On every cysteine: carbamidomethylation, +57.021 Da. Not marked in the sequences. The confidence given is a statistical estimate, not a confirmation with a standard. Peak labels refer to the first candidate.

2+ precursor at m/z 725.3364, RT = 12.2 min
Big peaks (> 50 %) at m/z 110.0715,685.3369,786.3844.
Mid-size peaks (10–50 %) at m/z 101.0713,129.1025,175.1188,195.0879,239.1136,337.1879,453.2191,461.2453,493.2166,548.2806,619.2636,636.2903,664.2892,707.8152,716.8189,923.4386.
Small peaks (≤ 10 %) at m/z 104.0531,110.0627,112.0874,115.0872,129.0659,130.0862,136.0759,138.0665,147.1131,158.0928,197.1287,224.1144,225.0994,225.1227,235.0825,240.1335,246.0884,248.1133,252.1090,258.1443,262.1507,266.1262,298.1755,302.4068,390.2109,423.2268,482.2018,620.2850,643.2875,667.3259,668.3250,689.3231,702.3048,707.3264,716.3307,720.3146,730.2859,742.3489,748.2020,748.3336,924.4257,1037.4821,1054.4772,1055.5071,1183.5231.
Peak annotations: 175.12 = y1 +R, 262.15 = y2 +S, 390.21 = y3 +Q, 461.25 = y4 +A, 548.28 = y5 +S, 685.34 = y6 +H, 786.38 = y7 +T, 923.44 = y8 +H, 1037.48 = y9 +N, 225.12 = b2 +(pyro)-QL, 664.29 = b6, 158.09 = y1-NH3, 667.33 = y6-H2O, 453.22 = y8-H2O^2, 197.13 = a2, 636.29 = a6, 716.33 = precursor-H2O^2, 716.82 = precursor-NH3^2, 224.11 = int NH-CO, 225.10 = int HS, 239.11 = int HT, 246.09 = int MN, 252.11 = int NH, 101.07 = imm Q, 104.05 = imm M, 110.07 = imm H, 112.09 = imm R-NH3
Peptide call: (pyro)-QLGMNHTHSAQSR
Probability: 99%
Modified residues: cyclisation to pyroglutamate on the N-terminus | Calculated monoisotopic mass: 1448.6579 Da | Mass error: +0.2 ppm | Explained intensity: 63% | Protein match: Clustered mitochondria protein 1 (CLU1, Q03690) | Residues: 1181-1193 | Organism: Saccharomyces cerevisiae

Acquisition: The sample material stems from Saccharomyces cerevisiae. Conditions of this sample: strain: BY4741; material: anti-HA immunoprecipitate of cell lysate; genotype: rub1 deletion expressing HA-tagged P. falciparum NEDD8; treatment: anti-HA immunoprecipitation; medium: YPD; extract: in-gel tryptic digest. The proteins had been digested by trypsin. MS instrument: Q Exactive HF | fragmentation: HCD.